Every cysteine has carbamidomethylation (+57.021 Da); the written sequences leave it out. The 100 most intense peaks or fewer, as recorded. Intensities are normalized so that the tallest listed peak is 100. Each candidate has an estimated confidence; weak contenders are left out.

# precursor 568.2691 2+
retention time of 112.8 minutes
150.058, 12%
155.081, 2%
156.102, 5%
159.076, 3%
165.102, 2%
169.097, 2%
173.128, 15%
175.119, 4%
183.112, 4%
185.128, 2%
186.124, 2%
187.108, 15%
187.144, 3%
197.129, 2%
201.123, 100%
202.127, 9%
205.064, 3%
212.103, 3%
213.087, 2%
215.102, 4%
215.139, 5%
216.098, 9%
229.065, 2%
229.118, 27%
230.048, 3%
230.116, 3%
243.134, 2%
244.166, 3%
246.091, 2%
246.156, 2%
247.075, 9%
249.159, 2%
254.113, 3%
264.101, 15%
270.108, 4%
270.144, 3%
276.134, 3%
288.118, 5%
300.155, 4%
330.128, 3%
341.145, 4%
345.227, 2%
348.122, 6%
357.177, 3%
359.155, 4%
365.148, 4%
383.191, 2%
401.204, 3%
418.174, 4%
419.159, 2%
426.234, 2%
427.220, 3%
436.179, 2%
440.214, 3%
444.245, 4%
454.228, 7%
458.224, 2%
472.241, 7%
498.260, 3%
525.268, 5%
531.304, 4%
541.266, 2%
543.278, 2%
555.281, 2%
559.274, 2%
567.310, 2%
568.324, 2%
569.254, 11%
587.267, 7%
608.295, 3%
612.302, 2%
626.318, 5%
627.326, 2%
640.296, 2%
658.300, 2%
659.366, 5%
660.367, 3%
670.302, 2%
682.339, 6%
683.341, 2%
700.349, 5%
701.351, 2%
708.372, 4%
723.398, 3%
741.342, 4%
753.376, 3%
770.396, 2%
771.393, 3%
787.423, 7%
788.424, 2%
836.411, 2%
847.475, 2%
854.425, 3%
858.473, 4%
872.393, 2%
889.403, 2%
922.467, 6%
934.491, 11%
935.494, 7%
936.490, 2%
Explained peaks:
| m/z | ion |
|---|---|
| 201.123 | a2+ |
| 229.118 | b2+ |
| 264.101 | y2+ |
| 150.058 | y1+ |
| 247.075 | y2-NH3+ |
| 216.098 | int TN |
| 202.127 | a2+ 13C |
| 587.267 | b6+ |
| 682.339 | b7-H2O+ |
| 348.122 | y3-NH3+ |
| 288.118 | int GTE |
| 700.349 | b7+ |
| 215.139 | int EL-CO |
| 300.155 | b3+ |
| 365.148 | y3+ |
| 359.155 | int AGTE |
| 418.174 | y4-H2O+ |
| 270.108 | int GTE-H2O |
| 753.376 | b8-H2O+ |
| 357.177 | b4+ |
| 771.393 | b8+ |
| 401.204 | int GTEL |
| 440.214 | b5-H2O+ |
| 159.076 | int GT |
| 854.425 | b9-H2O+ |
| 458.224 | b5+ |
| 185.128 | int IA |
| 246.091 | y2-H2O+ |
| 243.134 | int EL |
| 559.274 | a6+ |
| 701.351 | b7+ 13C |
| 419.159 | y4-NH3+ |
| 889.403 | y9-H2O+ |
| 683.341 | b7-H2O+ 13C |
Interpretation: DIAGTELATNM, 99%
Monoisotopic mass: 1134.5227 Da | Matched intensity: 53% | Backbone bonds with an ion: 9 of 10 | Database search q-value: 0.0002 | Taxon: Aquifex aeolicus | Measured neutral mass: 1134.524 Da | Stretches of unproven order: D1-I2

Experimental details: The sample is from Aquifex aeolicus. Sample details: strain: VF5; material: cells; medium: SME mineral medium with thiosulfate under H2/CO2; time: late exponential phase; extract: total protein extract (5% SDS), S-Trap digestion. The digestion used trypsin. Tandem mass spectra were obtained on Q Exactive by means of HCD fragmentation.